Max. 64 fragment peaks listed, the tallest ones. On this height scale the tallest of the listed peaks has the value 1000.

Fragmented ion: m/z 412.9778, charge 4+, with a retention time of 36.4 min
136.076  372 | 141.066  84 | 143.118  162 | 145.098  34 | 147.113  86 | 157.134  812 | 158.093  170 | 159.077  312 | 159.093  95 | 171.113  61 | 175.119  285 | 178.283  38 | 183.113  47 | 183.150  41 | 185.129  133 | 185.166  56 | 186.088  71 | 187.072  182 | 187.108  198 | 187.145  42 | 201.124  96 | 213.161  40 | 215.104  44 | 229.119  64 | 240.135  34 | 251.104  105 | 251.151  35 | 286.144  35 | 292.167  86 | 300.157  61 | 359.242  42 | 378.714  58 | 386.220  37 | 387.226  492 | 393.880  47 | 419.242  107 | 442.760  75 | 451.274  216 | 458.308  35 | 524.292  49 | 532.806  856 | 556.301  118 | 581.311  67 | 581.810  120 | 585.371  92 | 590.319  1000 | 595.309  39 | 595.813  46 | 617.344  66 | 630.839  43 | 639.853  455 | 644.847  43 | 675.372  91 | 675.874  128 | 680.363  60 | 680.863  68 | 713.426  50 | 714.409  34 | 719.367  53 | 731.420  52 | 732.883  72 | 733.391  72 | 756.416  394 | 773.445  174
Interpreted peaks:
136.076 immonium Y
143.118 internal AV-CO
157.134 a2
158.093 y1-NH3
159.077 internal N(deam)A-CO
171.113 internal AV
175.119 y1
185.129 b2
187.072 internal N(deam)A
187.108 internal VD-CO
201.124 internal IN(deam)-CO
215.104 internal VD
229.119 internal IN(deam)
292.167 internal YK
300.157 b3
378.714 y6-NH3++
387.226 y6++
393.880 y9+++
419.242 y3
442.760 y7-NH3++
451.274 y7++
524.292 y8-NH3++
532.806 y8++
581.311 y9-H2O++
581.810 y9-NH3++
590.319 y9++
639.853 y10++
675.372 y11++
675.874 y11++ 13C
732.883 y12++
733.391 y12++ 13C
756.416 y6-NH3
773.445 y6
Proposed sequence: AIN(deam)AVDYKPTRPFR [near certain]
Modified residues: deamidation on N3; Theoretical neutral mass: 1647.8733 Da; Precursor error: +5.3 ppm; Intensity explained: 81%; Backbone bonds with an ion: 9 of 13; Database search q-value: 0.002

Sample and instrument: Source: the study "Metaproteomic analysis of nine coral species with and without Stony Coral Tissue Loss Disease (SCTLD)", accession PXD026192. Recorded for this sample: organism: Pseudodiploria clivosa; material: coral nubbin (tissue with skeleton). Digest: trypsin. The spectra were recorded on Orbitrap Fusion Lumos.